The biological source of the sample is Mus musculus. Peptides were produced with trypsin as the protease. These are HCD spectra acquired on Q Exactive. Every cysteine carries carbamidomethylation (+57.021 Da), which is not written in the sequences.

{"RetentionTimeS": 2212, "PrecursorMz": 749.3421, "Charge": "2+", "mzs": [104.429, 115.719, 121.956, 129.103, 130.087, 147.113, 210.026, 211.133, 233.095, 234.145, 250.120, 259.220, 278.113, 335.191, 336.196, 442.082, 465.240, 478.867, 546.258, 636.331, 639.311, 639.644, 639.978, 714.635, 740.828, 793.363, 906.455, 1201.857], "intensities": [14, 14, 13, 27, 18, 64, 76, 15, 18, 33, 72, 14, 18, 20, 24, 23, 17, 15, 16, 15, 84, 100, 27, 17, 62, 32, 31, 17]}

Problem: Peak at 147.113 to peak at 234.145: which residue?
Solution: They sit 87.032 apart, and that matches serine (S) (residue mass 87.032).

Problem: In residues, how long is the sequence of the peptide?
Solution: 12 amino acid residues.

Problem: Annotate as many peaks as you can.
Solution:
147.113 → y1 +K
234.145 → y2 +S
793.363 → y6
906.455 → y7 +L
278.113 → b2 +NY
129.103 → y1-18
130.087 → y1-17
250.120 → a2
740.828 → parent-17^2

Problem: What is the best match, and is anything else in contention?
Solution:
#1 NYENALCRNESK: 0.99